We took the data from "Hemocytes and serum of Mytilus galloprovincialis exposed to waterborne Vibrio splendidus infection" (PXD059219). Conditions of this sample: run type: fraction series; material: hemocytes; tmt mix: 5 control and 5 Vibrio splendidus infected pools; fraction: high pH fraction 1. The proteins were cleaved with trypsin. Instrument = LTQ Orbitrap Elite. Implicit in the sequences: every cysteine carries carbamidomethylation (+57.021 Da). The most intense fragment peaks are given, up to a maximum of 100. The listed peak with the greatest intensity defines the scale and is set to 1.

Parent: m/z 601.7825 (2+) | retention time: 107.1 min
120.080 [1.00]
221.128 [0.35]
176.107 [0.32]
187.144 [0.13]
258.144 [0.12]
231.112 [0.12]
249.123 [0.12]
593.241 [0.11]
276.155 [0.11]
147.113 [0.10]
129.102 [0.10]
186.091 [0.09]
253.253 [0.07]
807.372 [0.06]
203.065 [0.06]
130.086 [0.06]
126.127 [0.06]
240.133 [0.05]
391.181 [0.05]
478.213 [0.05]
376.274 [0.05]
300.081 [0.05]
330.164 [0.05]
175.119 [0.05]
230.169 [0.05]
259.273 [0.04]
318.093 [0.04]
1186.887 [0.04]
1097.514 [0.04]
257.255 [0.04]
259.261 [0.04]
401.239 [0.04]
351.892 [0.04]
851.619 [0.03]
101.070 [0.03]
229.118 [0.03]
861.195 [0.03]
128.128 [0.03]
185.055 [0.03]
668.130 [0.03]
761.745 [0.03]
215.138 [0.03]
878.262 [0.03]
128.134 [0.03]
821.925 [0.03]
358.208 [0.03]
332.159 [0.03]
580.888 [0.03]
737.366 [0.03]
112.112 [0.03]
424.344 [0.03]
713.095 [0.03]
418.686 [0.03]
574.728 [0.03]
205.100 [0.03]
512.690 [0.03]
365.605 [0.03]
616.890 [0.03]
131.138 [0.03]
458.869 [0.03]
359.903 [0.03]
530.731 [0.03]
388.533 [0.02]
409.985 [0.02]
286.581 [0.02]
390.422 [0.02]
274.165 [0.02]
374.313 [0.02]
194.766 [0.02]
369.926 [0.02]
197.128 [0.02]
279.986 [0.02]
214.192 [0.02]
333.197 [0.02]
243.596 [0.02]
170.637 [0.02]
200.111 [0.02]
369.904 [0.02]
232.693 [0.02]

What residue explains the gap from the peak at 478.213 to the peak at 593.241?
For a gap of 115.028, the match is aspartate (D), with residue mass 115.027.

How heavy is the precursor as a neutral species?
1201.550 Da; that is (m/z − 1.00728) times 2.

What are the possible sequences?
1) FTFTIDSDEK 99%

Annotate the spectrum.
y1+	147.113
y2+	276.155
y3+	391.181
y4+	478.213
y5+	593.241
y7+	807.372
b2+	249.123
y1-H2O+	129.102
y1-NH3+	130.086
y2-H2O+	258.144
b2-H2O+	231.112
a2+	221.128
internal-DS-H2O	185.055
internal-TI-CO	187.144
internal-TI-H2O	197.128
internal-DS	203.065
internal-TI	215.138
internal-ID	229.118
internal-DSD-H2O	300.081
internal-DSD	318.093
internal-TID	330.164
immonium F	120.080

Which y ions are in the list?
y1, y2, y3, y4, y5 and y7.

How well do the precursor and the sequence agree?
The m/z should be 601.7824 in theory, so the error is +0.1 ppm.